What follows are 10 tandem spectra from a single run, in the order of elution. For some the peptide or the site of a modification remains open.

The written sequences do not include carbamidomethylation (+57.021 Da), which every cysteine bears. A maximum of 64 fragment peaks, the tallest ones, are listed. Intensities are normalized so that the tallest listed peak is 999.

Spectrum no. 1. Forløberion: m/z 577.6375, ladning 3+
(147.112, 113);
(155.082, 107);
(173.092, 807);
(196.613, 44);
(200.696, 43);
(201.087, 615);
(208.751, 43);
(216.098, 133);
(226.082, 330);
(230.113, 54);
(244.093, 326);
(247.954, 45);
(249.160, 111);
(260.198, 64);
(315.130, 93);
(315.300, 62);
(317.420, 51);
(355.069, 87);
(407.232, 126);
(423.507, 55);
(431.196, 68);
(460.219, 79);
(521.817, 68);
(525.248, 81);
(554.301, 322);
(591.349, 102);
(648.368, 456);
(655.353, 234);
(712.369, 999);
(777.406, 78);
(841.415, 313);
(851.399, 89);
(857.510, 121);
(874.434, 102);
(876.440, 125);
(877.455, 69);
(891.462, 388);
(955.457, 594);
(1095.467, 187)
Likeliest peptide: unidentified
Seems to contain ions of: AENEGTFM[+15.9949]LK, charge 2, m/z 578.27; its peaks: y1 147.11, b2 201.09, y2 260.20, b3 315.13, y3 407.23, y4 554.30, y5 655.35, y6 712.37, y7 841.42, y8 955.46

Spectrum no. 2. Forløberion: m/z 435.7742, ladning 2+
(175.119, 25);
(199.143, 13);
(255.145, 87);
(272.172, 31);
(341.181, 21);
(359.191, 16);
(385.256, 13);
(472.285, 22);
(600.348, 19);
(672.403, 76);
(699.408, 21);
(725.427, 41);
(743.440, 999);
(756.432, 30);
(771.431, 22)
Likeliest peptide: VVSIPTVR [low, 50%]
Fragment annotation:
| m/z | ion |
|---|---|
| 175.12 | y1 |
| 199.14 | b2 |
| 472.29 | y4 |
| 672.40 | y6 |

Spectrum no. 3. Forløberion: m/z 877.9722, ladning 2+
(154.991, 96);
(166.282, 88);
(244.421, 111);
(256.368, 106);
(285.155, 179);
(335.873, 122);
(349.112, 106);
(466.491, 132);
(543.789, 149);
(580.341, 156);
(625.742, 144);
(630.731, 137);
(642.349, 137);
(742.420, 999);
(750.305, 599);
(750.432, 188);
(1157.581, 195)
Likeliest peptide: AVNLTVAQTDPGIKGDR [fairly high, 85%]
Molecular formula: C74H127N23O26
Backbone bonds with an ion: 4 of 16
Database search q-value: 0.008
Species: Bdellovibrio bacteriovorus
Stretches of unproven order: A1-N3, L4-V6, Q8-D10, P11-R17
Fragment annotation:
| m/z | ion |
|---|---|
| 285.16 | b3 |
| 543.79 | y10 2+ |
| 580.34 | b6-H2O |
| 742.42 | y7 |
| 1157.58 | y11 |

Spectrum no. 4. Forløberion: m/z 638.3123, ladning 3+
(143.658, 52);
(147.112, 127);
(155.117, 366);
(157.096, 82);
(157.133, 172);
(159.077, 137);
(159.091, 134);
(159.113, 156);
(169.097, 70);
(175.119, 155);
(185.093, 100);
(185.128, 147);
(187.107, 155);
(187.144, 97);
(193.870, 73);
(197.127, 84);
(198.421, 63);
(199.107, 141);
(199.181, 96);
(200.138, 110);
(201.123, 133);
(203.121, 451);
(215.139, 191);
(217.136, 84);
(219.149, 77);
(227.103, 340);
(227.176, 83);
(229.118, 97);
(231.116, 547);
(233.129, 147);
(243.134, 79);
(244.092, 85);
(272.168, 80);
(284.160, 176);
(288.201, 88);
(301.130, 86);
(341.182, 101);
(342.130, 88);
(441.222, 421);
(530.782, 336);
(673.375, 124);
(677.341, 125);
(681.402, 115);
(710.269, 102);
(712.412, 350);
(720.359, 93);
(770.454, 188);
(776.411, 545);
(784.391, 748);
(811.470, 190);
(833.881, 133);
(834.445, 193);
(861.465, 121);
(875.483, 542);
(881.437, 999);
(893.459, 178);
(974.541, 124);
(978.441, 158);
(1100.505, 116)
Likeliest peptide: unassigned

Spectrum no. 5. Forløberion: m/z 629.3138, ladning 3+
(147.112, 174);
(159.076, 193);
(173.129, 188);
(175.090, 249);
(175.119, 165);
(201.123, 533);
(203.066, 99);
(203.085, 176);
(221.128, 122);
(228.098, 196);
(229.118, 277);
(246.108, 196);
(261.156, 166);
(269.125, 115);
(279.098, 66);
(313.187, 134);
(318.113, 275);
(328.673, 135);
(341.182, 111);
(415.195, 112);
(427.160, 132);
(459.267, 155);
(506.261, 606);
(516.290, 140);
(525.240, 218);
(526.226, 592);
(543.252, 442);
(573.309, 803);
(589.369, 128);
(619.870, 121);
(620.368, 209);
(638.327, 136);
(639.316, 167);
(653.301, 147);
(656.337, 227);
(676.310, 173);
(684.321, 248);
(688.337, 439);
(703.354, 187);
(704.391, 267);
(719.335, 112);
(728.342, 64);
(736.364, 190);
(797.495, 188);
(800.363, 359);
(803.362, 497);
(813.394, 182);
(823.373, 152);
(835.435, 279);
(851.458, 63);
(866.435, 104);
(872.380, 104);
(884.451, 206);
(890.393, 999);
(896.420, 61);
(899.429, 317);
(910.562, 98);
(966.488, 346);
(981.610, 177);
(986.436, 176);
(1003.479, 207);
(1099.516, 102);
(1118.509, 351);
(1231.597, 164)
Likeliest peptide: EVMLGWPADALNQATNR [very low, 35%]
Fragment annotation:
| m/z | ion |
|---|---|
| 175.12 | y1 |
| 201.12 | a2 |
| 229.12 | b2 |
| 703.35 | y6 |
| 813.39 | b7 |
| 866.44 | b8-H2O |

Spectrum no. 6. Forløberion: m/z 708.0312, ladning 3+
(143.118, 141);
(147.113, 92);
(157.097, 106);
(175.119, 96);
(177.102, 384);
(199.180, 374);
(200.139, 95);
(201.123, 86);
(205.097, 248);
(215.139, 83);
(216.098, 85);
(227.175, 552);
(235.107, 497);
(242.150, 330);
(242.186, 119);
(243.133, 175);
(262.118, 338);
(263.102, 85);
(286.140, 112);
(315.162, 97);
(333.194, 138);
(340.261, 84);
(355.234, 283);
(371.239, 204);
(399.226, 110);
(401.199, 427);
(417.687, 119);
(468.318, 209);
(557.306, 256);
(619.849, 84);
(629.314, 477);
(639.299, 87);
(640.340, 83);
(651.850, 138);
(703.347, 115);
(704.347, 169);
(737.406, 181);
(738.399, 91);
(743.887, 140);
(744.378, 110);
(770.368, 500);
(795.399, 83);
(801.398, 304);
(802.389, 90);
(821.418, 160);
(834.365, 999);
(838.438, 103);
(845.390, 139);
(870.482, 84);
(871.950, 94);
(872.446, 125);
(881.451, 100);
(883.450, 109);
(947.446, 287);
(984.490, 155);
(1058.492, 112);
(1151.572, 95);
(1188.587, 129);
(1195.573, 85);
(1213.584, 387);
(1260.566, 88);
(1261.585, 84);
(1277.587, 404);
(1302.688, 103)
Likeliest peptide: no peptide assigned

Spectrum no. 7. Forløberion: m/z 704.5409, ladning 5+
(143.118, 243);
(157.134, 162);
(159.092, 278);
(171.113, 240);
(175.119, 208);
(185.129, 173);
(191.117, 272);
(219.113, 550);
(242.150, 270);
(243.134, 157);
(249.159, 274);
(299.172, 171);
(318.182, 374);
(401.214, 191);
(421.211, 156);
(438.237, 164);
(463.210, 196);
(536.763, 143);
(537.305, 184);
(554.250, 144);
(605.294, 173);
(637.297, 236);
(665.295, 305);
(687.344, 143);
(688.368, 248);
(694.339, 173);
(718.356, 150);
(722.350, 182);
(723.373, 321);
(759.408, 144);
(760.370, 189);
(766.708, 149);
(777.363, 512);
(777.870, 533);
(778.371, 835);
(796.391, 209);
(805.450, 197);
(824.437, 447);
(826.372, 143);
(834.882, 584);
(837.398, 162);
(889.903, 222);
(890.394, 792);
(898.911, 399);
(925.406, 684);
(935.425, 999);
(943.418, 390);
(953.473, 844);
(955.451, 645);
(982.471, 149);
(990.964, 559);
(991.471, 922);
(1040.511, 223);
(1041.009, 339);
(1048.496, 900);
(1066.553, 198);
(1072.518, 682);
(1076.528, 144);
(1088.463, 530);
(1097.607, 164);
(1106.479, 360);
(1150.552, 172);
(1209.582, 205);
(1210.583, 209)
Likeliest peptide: no reliable match

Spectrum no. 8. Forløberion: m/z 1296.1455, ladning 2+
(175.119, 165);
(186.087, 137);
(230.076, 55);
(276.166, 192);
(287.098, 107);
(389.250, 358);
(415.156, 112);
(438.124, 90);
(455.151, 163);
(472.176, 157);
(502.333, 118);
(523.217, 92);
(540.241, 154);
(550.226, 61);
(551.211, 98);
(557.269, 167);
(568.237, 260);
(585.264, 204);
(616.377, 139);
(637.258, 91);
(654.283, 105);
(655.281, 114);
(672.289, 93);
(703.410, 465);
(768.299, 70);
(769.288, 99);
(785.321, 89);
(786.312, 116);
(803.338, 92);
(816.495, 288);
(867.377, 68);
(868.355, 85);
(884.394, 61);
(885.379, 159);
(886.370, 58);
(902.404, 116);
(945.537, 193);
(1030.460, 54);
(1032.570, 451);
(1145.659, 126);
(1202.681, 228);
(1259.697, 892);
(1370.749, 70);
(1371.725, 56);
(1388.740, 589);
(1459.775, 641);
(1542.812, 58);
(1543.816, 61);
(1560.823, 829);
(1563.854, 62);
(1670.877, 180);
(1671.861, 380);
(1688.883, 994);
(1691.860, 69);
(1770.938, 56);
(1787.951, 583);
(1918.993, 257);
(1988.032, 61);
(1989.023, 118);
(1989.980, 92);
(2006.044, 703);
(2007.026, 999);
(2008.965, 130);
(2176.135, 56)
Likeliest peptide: unknown

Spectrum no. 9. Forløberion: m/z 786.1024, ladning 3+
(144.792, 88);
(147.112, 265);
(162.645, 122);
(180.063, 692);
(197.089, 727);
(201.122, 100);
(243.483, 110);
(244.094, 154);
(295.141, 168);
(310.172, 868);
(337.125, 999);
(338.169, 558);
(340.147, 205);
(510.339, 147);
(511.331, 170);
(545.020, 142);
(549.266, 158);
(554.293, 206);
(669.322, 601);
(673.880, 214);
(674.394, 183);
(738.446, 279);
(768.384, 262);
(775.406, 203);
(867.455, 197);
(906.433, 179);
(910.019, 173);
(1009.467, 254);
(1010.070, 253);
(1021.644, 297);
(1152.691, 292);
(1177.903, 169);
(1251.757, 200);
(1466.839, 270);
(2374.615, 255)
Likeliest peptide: no confident match

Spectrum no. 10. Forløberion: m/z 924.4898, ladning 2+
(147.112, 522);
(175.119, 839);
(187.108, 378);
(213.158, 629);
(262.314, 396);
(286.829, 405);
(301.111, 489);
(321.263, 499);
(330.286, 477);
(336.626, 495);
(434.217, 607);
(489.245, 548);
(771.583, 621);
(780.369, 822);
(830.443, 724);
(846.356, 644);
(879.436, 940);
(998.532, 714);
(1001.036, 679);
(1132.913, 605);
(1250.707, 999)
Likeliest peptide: none found

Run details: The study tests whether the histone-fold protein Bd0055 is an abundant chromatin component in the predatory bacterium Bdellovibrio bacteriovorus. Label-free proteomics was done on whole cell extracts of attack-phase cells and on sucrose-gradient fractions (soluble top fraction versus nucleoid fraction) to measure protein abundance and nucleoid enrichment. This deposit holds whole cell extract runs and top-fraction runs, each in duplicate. enzyme=trypsin. Ion dissociation was performed by HCD.